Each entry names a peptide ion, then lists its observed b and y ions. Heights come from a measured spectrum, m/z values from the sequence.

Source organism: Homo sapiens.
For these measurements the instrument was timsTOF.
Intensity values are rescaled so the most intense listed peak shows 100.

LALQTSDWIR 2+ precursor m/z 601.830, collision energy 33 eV
1089.569	57.47 (y9)
1018.532	25.20 (y8)
905.448	96.04 (y7)
777.389	93.70 (y6)
676.341	62.21 (y5)
589.309	94.48 (y4)
474.282	100.00 (y3)

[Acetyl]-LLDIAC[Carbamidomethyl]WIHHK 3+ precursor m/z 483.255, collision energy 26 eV
1179.573	39.04 (y9)
951.462	65.77 (y7)
880.425	18.49 (y6)
720.394	28.76 (y5)
646.832	74.66 (y10++)
590.290	78.08 (y9++)
534.315	57.52 (y4)
532.777	91.11 (y8++)
497.297	39.72 (b4)
476.235	100.00 (y7++)
440.716	63.04 (y6++)
421.231	56.15 (y3)
384.213	66.46 (b3)
284.172	59.57 (y2)
269.186	21.92 (b2)

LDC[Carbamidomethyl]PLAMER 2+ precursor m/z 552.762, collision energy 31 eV
991.434	56.98 (y8)
876.407	17.87 (y7)
716.376	83.11 (y6)
619.323	100.00 (y5)
506.239	20.29 (y4)
486.202	26.10 (b4)
435.202	37.21 (y3)
389.149	44.43 (b3)
304.162	33.33 (y2)

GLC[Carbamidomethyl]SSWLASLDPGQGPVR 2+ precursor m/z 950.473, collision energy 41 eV
1569.802	25.34 (y15)
1529.705	17.97 (b15)
1482.770	9.68 (y14)
1395.738	36.40 (y13)
1209.659	99.56 (y12)
1190.551	30.88 (b11)
1096.575	69.14 (y11)
1075.524	26.73 (b10)
1025.537	36.40 (y10)
962.440	22.12 (b9)
938.505	21.20 (y9)
875.408	26.73 (b8)
825.421	41.02 (y8)
804.371	71.44 (b7)
710.394	66.36 (y7)
691.287	25.34 (b6)
613.342	33.64 (y6)
556.320	24.89 (y5)
505.208	35.03 (b5)
428.262	95.41 (y4)
418.175	100.00 (b4)
331.143	18.90 (b3)

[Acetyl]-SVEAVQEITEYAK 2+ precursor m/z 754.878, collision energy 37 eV
1280.637	23.49 (y11)
1151.594	21.06 (y10)
1080.557	19.03 (y9)
999.499	17.00 (b9)
981.489	21.86 (y8)
853.430	21.86 (y7)
724.388	30.76 (y6)
611.304	12.95 (y5)
528.266	46.97 (b5)
510.256	44.95 (y4)
429.198	100.00 (b4)
381.213	62.74 (y3)
358.161	18.63 (b3)
229.118	48.17 (b2)

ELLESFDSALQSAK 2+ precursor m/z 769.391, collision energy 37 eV
1391.669	24.65 (b13)
1295.648	37.33 (y12)
1182.564	100.00 (y11)
1053.521	40.84 (y10)
966.489	20.42 (y9)
834.388	89.45 (b7)
819.421	52.83 (y8)
356.218	39.43 (b3)
243.134	65.48 (b2)